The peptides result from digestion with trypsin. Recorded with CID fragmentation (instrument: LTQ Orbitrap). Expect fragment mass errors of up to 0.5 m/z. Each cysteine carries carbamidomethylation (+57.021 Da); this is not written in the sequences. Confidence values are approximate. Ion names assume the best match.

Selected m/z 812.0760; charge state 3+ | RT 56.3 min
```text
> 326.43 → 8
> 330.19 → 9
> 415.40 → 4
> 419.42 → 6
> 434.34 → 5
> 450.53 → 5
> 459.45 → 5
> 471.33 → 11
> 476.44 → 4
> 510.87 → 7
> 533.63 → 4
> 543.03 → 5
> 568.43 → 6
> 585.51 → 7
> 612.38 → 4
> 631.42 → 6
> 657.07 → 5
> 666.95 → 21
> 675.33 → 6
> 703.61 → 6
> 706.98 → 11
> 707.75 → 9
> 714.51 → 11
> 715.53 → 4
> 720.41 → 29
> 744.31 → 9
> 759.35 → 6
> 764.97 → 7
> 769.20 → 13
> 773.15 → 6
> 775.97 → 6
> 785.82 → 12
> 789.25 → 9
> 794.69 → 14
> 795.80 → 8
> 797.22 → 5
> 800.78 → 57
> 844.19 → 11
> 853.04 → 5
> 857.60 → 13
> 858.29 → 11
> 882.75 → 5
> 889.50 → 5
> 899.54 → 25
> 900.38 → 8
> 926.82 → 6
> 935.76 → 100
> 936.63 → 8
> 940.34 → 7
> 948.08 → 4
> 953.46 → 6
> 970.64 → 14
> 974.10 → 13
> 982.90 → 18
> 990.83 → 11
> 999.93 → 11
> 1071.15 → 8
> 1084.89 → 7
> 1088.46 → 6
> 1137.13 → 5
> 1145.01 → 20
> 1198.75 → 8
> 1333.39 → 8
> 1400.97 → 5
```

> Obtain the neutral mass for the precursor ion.
Using (m/z − 1.00728) × 3, the mass is 2433.206 Da.

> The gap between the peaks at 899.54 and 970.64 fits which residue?
The distance between the peaks is 71.10, which fits the residue mass of alanine (A), 71.04.

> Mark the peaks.
y4 = 471.33, y6 = 714.51, y8 = 899.54, y9 = 970.64, y11 = 1198.75, y13++ = 706.98, y16++ = 857.60, y18++ = 935.76, y19++ = 999.93, y19+++ = 666.95, y20+++ = 720.41, y21+++ = 769.20, b18++ = 982.90, y19-H2O++ = 990.83, b8-H2O = 889.50, y6 iso1 = 715.53, y8 iso1 = 900.38

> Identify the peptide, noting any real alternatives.
EFCKGVGEDTIDIANASRPINK, very strong

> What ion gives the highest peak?
m/z 935.76 is due to y18++, that is, the last 18 residues (GVGEDTIDIANASRPINK), charge 2+.

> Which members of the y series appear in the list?
y4, y6, y8, y9, y11, y13, y16, y18, y19, y20 and y21.

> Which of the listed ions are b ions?
b18.

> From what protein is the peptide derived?
Phosphonate ABC transporter substrate-binding protein (E0H31_21360, A0A8G2MNJ0, Rhizobium leguminosarum), residues 69 to 90.